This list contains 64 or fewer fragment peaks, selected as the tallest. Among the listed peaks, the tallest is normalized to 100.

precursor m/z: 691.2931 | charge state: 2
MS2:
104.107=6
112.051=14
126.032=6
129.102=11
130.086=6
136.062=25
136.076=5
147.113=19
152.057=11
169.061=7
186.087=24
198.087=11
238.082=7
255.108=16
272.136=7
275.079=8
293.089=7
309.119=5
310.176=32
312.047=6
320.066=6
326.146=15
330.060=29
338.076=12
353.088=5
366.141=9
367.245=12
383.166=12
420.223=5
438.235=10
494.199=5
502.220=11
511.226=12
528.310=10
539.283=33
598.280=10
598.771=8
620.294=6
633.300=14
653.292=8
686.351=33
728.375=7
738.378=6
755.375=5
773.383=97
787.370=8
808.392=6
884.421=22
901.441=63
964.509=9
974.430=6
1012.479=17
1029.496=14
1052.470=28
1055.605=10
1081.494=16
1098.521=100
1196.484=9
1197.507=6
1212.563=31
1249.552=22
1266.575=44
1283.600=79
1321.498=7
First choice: ANS[+79.9663]QQSFTQYK
How sure: high, 99%
Chemical formula: C56H85N16O23P
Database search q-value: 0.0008
Source protein: Protein TBATA (A0A913WTU1)
Taxon: Exaiptasia diaphana
Measured neutral mass: 1380.572 Da
Order not fixed by the main ion series: A1-N2
Ion assignments: y1-H2O 129.102 | y1-NH3 130.086 | Imm-Y 136.076 | y1 147.113 | b2-NH3 169.061 | b2 186.087 | b3-H3PO4 255.108 | y2 310.176 | b3 353.088 | b4-H3PO4 383.166 | y3-H2O 420.223 | y3 438.235 | b5-H3PO4 511.226 | y4 539.283 | y5 686.351 | y6-H2O 755.375 | y6 773.383 | y7-NH3 884.421 | y7 901.441 | b9-H3PO4 974.430 | y8-NH3 1012.479 | y8 1029.496 | y9-H3PO4 1098.521 | y10-H3PO4 1212.563

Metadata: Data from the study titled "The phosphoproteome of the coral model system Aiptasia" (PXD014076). The sample material stems from Exaiptasia diaphana. Sample conditions: material: whole anemones; extract: TiO2 phosphopeptide enrichment after high pH fractionation. Enzymatic digestion was performed using trypsin. The software merged each recognised isotope cluster into one peak at charge 1.